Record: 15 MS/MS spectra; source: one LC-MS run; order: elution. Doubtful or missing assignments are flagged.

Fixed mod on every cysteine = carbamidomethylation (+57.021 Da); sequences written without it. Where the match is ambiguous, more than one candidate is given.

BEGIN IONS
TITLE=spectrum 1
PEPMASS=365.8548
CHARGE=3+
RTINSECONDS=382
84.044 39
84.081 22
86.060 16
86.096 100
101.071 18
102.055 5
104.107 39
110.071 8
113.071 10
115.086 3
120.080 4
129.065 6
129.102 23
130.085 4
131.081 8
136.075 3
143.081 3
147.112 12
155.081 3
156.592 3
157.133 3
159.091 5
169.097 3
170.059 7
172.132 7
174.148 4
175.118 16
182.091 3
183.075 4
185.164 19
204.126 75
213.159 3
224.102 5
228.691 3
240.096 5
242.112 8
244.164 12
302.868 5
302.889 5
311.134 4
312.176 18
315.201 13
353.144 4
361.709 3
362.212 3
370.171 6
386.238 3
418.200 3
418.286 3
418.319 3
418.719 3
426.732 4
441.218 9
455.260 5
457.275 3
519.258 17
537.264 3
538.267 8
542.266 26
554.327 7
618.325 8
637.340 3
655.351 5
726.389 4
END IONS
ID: (ac)-AQQAITEHR (85%)
Error: -3.9 ppm | Species: Mus musculus
What each peak is:
84.044: imm E-H2O
86.060: a1
86.096: imm L/I
101.071: imm Q
102.055: imm E
110.071: imm H
156.592: y2²⁺
175.118: y1
224.102: b2-H2O
242.112: b2
312.176: y2
353.144: b3-NH3
370.171: b3
418.719: y7-H2O²⁺
537.264: b5-NH3
542.266: y4
637.340: b6-H2O
655.351: b6
726.389: y6

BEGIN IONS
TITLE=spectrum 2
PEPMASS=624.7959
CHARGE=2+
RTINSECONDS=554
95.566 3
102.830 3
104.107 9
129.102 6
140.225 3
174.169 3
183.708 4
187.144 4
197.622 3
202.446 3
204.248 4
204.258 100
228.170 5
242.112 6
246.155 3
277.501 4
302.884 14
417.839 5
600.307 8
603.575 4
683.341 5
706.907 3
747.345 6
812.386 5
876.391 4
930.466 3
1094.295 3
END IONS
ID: ASTIEM(ox)PQQ(deam)AR (45%); else ASTIEM(ox)PQ(deam)QAR (40%)
The site of the modification is ambiguous.
Species: Mus musculus
What each peak is, assuming the first:
242.112: b3-H2O
246.155: y2
600.307: y5
747.345: y6
812.386: y7-CH4SO
876.391: y7

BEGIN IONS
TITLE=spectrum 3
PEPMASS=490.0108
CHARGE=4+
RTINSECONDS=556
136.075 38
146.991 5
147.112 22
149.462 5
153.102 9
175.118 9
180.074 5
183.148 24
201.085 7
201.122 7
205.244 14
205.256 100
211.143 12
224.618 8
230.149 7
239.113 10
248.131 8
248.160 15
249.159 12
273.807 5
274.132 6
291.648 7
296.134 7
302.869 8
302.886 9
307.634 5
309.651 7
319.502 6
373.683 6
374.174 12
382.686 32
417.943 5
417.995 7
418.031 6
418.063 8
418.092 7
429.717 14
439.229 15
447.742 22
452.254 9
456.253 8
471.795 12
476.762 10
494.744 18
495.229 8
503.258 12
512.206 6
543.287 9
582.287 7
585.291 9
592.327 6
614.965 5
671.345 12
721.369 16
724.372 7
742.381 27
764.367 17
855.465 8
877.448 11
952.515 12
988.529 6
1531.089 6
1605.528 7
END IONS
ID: (ac)-KGQHAAEIQPLAQSHATK (75%)
What each peak is:
147.112: y1
230.149: y2-H2O
248.131: y7³⁺
248.160: y2
274.132: b5-NH3²⁺
296.134: internal-SHA
309.651: b6-NH3²⁺
373.683: b7-H2O²⁺
374.174: b7-NH3²⁺
382.686: b7²⁺
439.229: b8²⁺
456.253: y4
476.762: y9²⁺
494.744: b9-NH3²⁺
503.258: b9²⁺
543.287: y5
671.345: y6
724.372: y7-H2O
742.381: y7
764.367: b7
855.465: y8
877.448: b8
952.515: y9

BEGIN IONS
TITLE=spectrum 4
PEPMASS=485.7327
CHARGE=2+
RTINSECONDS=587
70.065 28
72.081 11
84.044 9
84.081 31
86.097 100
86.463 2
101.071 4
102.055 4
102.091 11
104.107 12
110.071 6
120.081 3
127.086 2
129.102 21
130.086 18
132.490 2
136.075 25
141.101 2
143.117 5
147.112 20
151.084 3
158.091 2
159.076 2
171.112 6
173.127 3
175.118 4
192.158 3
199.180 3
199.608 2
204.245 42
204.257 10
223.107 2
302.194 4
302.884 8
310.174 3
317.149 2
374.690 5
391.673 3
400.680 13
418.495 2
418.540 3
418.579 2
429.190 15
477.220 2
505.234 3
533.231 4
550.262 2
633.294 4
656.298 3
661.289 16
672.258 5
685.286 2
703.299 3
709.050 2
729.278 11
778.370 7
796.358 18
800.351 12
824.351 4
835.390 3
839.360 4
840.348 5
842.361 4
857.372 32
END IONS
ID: LGPNEQYK + a sodium ion in place of a proton (+21.982 Da) (site open) (90%)
Species: Mus musculus
What each peak is:
70.065: imm P
84.044: imm Q-NH3
84.081: imm K-NH3
86.097: imm L/I
101.071: imm Q
129.102: y1-H2O
130.086: y1-NH3
136.075: imm Y
143.117: a2
147.112: y1
171.112: b2
310.174: y2
391.673: y6-H2O²⁺
400.680: y6²⁺
429.190: y7²⁺
477.220: p-NH3²⁺
505.234: a5
533.231: b5
633.294: a6
661.289: b6
685.286: y5-H2O
703.299: y5
796.358: a7
800.351: y6
824.351: b7
839.360: y7-H2O
840.348: y7-NH3
857.372: y7

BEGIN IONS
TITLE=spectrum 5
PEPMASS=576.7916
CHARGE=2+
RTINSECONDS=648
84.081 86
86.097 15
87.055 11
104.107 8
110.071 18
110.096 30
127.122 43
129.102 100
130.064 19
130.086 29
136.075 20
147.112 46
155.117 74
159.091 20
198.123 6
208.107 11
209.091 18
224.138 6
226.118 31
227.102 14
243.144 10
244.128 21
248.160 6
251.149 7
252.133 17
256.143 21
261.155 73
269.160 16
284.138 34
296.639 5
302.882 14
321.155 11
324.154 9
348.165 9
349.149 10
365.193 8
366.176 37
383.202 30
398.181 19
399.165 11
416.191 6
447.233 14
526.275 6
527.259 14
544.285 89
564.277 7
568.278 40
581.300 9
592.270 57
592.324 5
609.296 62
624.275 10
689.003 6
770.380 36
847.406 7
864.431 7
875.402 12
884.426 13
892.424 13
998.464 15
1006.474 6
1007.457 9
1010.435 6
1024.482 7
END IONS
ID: (+26)-KNNPEPWNK (90%)
Error: -3.2 ppm | Species: Mus musculus
What each peak is:
84.081: imm K-NH3
87.055: imm N
127.122: a1
129.102: y1-H2O
130.086: y1-NH3
147.112: y1
155.117: b1
159.091: imm W
209.091: internal-PE-H2O
227.102: internal-PE
243.144: y2-H2O
244.128: y2-NH3
251.149: b2-H2O
252.133: b2-NH3
256.143: internal-PW-CO
261.155: y2
269.160: b2
284.138: internal-PW
296.639: b5-NH3²⁺
324.154: internal-PEP
365.193: b3-H2O
366.176: b3-NH3
383.202: b3
398.181: internal-PWN
447.233: y3
526.275: y4-H2O
527.259: y4-NH3
544.285: y4
568.278: p-NH3²⁺
581.300: a5
592.270: b5-NH3
609.296: b5
624.275: internal-PEPWN
770.380: y6
864.431: a7
875.402: b7-NH3
884.426: y7
892.424: b7
998.464: y8
1006.474: b8

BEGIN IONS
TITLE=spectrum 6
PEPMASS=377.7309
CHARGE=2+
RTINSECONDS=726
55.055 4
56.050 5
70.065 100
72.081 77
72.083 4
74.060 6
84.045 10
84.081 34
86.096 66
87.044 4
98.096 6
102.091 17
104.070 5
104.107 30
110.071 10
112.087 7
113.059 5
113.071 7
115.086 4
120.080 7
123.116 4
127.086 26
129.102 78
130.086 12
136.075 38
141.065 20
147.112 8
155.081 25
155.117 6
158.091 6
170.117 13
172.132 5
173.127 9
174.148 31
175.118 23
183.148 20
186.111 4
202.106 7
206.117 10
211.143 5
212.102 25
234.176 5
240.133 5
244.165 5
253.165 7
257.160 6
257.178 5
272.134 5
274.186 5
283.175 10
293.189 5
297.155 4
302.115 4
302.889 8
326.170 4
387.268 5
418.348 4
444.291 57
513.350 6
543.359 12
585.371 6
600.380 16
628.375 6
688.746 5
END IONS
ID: (+26)-AGGVGLVR (85%)
Error: -3.3 ppm | Species: Mus musculus
What each peak is:
70.065: a1
72.081: imm V
86.096: imm L/I
112.087: imm R-NH3
127.086: a2
155.081: b2
158.091: y1-NH3
175.118: y1
212.102: b3
257.160: y2-NH3
274.186: y2
387.268: y3
444.291: y4
543.359: y5
600.380: y6

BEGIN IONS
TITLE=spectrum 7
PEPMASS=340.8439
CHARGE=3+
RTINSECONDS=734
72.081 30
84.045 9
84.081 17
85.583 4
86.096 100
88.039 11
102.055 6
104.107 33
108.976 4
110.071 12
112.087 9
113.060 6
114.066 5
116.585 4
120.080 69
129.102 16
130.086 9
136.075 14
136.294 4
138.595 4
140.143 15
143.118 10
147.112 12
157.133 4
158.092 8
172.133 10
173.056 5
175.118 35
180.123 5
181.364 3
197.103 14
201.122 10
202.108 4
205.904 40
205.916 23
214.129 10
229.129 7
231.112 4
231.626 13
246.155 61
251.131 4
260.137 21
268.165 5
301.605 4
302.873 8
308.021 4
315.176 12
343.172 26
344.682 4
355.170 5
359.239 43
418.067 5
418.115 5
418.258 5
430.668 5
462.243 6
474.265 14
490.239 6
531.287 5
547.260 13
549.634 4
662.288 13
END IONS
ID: GREFGN(deam)LAR (99%)
Error: -4.9 ppm | Species: Mus musculus
What each peak is:
84.045: imm E-H2O
86.096: imm L/I
102.055: imm E
112.087: imm R-NH3
120.080: imm F
158.092: y1-NH3
173.056: internal-GN(deam)
175.118: y1
180.123: y3²⁺
197.103: b2-NH3
214.129: b2
229.129: y2-NH3
246.155: y2
315.176: a3
343.172: b3
359.239: y3
462.243: a4
474.265: y4
490.239: b4
531.287: y5
547.260: b5
662.288: b6

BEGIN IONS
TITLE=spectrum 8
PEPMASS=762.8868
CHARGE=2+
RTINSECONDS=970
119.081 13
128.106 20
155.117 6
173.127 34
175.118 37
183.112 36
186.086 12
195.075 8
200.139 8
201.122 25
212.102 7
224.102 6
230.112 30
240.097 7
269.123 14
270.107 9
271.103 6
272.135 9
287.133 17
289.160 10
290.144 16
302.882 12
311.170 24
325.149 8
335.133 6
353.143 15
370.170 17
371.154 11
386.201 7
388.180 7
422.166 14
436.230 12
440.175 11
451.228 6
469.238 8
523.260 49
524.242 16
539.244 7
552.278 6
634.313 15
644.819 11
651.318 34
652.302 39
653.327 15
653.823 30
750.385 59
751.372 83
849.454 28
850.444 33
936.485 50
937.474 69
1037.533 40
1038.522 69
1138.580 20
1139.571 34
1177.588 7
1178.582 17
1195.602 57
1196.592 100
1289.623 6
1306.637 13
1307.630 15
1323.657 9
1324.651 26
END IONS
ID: VTQGTTSVVQSFNR via the M+1 peak (50%); else VTQGTTSVVQ(deam)SFNR (35%)
The extra dalton could be deamidation or an isotope peak.
What each peak is, assuming the first:
173.127: a2
175.118: y1
183.112: b2-H2O
186.086: internal-QG
201.122: b2
212.102: internal-TQ-H2O
230.112: internal-TQ
269.123: internal-TQG-H2O
272.135: y2-NH3
287.133: internal-TQG
289.160: y2
311.170: b3-H2O
386.201: b4
388.180: internal-TQGT
436.230: y3
469.238: b5-H2O
523.260: y4
651.318: y5
653.327: y12-H2O²⁺
653.823: y12-NH3²⁺
750.385: y6
849.454: y7
936.485: y8
1037.533: y9
1138.580: y10
1177.588: y11-H2O
1178.582: y11-NH3
1195.602: y11
1306.637: y12-NH3
1307.630: y12-NH3+i
1323.657: y12
1324.651: y12+i

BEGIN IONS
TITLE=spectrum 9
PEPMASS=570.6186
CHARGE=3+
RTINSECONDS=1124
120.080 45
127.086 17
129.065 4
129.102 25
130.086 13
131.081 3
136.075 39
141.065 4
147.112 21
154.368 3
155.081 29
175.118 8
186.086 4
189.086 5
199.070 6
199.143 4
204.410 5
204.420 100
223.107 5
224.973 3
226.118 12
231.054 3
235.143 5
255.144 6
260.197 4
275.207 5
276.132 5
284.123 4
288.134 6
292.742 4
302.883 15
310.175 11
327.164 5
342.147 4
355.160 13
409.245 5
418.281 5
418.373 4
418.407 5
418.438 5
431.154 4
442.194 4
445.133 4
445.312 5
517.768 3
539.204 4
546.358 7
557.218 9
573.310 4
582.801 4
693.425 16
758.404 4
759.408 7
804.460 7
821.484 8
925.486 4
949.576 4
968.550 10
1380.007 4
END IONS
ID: (+26)-AGAESDGQFQFTGIKK (90%)
Error: -4.7 ppm | Species: Mus musculus
What each peak is:
120.080: imm F
127.086: a2
129.102: y1-H2O
130.086: y1-NH3
147.112: y1
155.081: b2
226.118: b3
275.207: y2
327.164: a4
355.160: b4
442.194: b5
445.312: y4
539.204: b6-H2O
546.358: y5
557.218: b6
693.425: y6
804.460: y7-NH3
821.484: y7
968.550: y8

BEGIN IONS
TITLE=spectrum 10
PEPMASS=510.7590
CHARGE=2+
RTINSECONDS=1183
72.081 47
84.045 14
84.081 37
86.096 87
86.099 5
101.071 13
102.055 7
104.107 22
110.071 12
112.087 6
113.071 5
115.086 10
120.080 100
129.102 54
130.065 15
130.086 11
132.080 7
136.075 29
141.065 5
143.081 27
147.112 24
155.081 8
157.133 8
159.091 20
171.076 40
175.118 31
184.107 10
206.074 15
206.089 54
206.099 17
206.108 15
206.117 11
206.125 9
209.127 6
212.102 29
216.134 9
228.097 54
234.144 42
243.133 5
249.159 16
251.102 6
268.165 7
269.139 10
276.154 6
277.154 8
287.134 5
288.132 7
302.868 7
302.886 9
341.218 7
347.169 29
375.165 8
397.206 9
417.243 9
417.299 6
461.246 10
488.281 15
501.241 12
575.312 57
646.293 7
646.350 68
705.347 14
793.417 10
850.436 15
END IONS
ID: (+26)-SGGFASALER (85%)
Error: -0.2 ppm | Species: Mus musculus
What each peak is:
84.045: imm E-H2O
86.096: imm L/I
102.055: imm E
112.087: imm R-NH3
120.080: imm F
143.081: a2
171.076: b2
175.118: y1
228.097: b3
243.133: internal-LE
287.134: y2-NH3
347.169: a4
375.165: b4
417.243: y3
488.281: y4
575.312: y5
646.350: y6
793.417: y7
850.436: y8

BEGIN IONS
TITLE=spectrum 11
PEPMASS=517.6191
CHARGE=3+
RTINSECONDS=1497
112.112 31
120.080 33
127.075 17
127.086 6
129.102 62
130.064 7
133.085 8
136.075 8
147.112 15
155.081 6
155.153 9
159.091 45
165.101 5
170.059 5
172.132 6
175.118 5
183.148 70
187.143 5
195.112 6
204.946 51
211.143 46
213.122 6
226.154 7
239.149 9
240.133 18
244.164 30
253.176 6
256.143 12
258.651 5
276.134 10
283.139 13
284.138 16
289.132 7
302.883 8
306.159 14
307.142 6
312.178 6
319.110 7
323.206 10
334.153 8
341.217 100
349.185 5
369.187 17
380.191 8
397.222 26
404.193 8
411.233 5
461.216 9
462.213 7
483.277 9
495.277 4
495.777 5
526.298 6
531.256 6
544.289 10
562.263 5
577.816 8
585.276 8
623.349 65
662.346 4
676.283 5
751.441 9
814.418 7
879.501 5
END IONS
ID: (+26)-LAWFQQKPGQPPK (85%)
Error: -3.3 ppm
What each peak is:
112.112: a1
120.080: imm F
127.086: internal-PG-CO
129.102: y1-H2O
147.112: y1
155.081: internal-PG
159.091: imm W
183.148: a2
195.112: internal-PP
211.143: b2
226.154: y2-H2O
244.164: y2
276.134: internal-FQ
283.139: internal-PGQ
306.159: internal-WF-CO
312.178: y6²⁺
323.206: y3-H2O
334.153: internal-WF
341.217: y3
380.191: internal-PGQP
397.222: b3
404.193: internal-FQQ
411.233: internal-QKPG
462.213: internal-WFQ
526.298: y5
544.289: b4
577.816: y10²⁺
623.349: y6
662.346: y11-NH3²⁺
751.441: y7
879.501: y8

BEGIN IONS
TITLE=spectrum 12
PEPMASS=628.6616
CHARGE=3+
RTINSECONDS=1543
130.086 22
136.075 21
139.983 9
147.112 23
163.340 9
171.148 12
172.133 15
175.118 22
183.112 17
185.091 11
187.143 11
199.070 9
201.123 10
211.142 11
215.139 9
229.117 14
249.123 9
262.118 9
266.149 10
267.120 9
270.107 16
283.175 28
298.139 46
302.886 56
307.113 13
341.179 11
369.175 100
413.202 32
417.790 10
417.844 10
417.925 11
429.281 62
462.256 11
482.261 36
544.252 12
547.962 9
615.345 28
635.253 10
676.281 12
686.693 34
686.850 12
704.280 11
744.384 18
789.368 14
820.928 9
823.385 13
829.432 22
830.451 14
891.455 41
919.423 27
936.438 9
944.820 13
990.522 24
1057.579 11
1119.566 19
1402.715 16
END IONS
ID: (+26)-VGDAIPSVEVFEGEPGKK (90%)
Error: -2.5 ppm | Species: Mus musculus
What each peak is:
130.086: y1-NH3
147.112: y1
183.112: b2
185.091: internal-PS
201.123: internal-VE-CO
211.142: internal-IP
229.117: internal-VE
283.175: internal-PGK
298.139: b3
341.179: a4
369.175: b4
413.202: internal-PSVE
429.281: y4
482.261: b5
615.345: y6
744.384: y7
891.455: y8
990.522: y9
1119.566: y10
1402.715: y13

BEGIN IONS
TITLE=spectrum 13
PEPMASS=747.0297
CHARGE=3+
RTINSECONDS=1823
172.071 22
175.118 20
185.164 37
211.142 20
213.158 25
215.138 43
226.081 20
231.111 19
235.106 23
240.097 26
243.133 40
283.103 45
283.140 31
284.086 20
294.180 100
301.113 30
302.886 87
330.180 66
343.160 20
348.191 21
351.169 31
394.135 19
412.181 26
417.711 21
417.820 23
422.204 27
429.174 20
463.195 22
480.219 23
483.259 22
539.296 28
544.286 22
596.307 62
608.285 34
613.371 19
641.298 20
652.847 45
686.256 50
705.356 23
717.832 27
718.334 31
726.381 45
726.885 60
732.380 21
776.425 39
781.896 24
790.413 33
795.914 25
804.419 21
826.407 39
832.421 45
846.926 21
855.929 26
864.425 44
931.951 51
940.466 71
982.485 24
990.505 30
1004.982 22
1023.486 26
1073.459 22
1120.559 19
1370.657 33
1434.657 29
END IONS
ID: FSLYPPVPGQESSLQWAGM(ox)K via the M+1 peak (90%)
Species: Mus musculus
What each peak is:
235.106: b2
330.180: b3-H2O
348.191: b3
351.169: y3
422.204: y4
544.286: y5-CH4SO
608.285: y5
705.356: b6
717.832: y13²⁺
718.334: y13²⁺+i
776.425: a7
804.419: b7
832.421: y16-CH4SO²⁺
864.425: y16²⁺
1023.486: y9
1370.657: y13-CH4SO
1434.657: y13

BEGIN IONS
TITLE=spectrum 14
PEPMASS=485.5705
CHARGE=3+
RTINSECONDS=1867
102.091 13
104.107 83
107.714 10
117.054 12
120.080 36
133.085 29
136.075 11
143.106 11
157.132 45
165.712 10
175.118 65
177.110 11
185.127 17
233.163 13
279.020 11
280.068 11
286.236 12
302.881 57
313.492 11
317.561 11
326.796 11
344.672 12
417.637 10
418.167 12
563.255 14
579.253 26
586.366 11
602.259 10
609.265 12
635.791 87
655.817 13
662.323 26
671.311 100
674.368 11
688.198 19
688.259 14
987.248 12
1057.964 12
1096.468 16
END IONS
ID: LALFNPDVSWDR, carrying a sodium ion in place of a proton (+21.982 Da) at an undetermined site (90%)
Species: Mus musculus
What each peak is:
120.080: imm F
157.132: a2
175.118: y1
185.127: b2
563.255: y4
579.253: y9²⁺
635.791: y10²⁺
662.323: y5
671.311: y11²⁺

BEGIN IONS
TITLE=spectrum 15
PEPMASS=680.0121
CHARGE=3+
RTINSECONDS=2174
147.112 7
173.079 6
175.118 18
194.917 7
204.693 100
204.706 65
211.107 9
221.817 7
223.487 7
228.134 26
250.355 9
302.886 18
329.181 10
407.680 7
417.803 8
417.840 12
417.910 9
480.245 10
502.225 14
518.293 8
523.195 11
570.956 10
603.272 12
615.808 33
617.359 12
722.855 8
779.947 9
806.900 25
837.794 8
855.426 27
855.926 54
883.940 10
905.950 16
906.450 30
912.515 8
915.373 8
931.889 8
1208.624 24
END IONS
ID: VQTPPAVDPAEFFVLTER with a sodium ion in place of a proton (+21.982 Da); the site is not settled (40%)
What each peak is:
175.118: y1
211.107: b2-NH3
228.134: b2
329.181: b3
480.245: internal-PPAVD
518.293: y4
615.808: y10²⁺
617.359: y5
722.855: y12²⁺
806.900: y14²⁺
855.426: y15²⁺
855.926: y15²⁺+i
905.950: y16²⁺
906.450: y16²⁺+i

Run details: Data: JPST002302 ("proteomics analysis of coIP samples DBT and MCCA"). The sample was taken from Mus musculus. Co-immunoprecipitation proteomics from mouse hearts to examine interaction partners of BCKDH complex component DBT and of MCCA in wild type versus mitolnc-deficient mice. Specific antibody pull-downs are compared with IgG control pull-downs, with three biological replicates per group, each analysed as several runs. Protein digestion was performed with trypsin. Data were collected with HCD fragmentation on Q Exactive.